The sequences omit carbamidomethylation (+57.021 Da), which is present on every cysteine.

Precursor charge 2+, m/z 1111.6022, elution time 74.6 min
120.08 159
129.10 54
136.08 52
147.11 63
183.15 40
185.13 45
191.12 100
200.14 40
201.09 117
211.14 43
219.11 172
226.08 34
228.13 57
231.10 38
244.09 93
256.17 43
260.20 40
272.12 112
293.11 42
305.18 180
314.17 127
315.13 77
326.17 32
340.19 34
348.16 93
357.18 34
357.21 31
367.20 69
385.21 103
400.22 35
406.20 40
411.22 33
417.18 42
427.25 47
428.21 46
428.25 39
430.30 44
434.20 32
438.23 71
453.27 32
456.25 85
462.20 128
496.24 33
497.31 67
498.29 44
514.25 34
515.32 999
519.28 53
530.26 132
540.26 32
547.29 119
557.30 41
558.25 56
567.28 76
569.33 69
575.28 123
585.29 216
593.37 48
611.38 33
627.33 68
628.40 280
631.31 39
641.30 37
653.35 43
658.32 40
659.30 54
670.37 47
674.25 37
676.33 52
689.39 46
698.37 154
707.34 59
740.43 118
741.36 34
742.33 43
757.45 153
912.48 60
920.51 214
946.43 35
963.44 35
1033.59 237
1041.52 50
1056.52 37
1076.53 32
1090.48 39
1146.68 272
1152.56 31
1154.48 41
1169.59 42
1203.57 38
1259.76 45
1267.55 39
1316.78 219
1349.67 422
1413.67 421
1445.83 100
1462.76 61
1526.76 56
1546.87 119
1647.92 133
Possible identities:
#1 FAENLTTEGIILYELPIGTK - moderate, 70%
#2 FAENITTEGIILYELPIGTK - very low, 30%
The sequence fits with Ile and with Leu.
Annotated peaks (top candidate):
m/z 147.11: y1
m/z 305.18: y3
m/z 515.32: y5
m/z 628.40: y6
m/z 757.45: y7
m/z 920.51: y8
m/z 1033.59: y9
m/z 1146.68: y10
m/z 1259.76: y11
m/z 1316.78: y12
m/z 1445.83: y13
m/z 1546.87: y14
m/z 1647.92: y15
m/z 219.11: b2
m/z 348.16: b3
m/z 462.20: b4
m/z 575.28: b5
m/z 676.33: b6
m/z 963.44: b9
m/z 1076.53: b10
m/z 129.10: y1-H2O
m/z 497.31: y5-H2O
m/z 498.29: y5-NH3
m/z 611.38: y6-NH3
m/z 558.25: b5-NH3
m/z 658.32: b6-H2O
m/z 659.30: b6-NH3
m/z 191.12: a2
m/z 434.20: a4
m/z 547.29: a5
m/z 183.15: internal-LP-CO
m/z 200.14: internal-NL-CO
m/z 211.14: internal-LP
m/z 226.08: internal-EN-H2O
m/z 228.13: internal-NL
m/z 231.10: internal-TE
m/z 244.09: internal-EN
m/z 293.11: internal-YE
m/z 315.13: internal-AEN
m/z 340.19: internal-ELP
m/z 357.18: internal-ENL
m/z 406.20: internal-LYE
m/z 428.21: internal-AENL
m/z 453.27: internal-ELPI
m/z 519.28: internal-ILYE
m/z 120.08: immonium F
m/z 136.08: immonium Y
Another precursor seems to contribute: EAALAELLPM(ox)QEGDFYGILK [z=2] - b2 201.09, y2 260.20, b3 272.12, b4 385.21, y4 430.30, b5 456.25, b6 585.29, y5 593.37, b7 698.37, y6 740.43, y8 912.48, y9 1041.52, y10 1169.59, y12 1413.67, y13 1526.76

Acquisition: Organism(s): Dehalobacter restrictus. Proteins were cut into peptides with trypsin. Acquisition details: instrument Orbitrap Exploris 480, fragmentation HCD.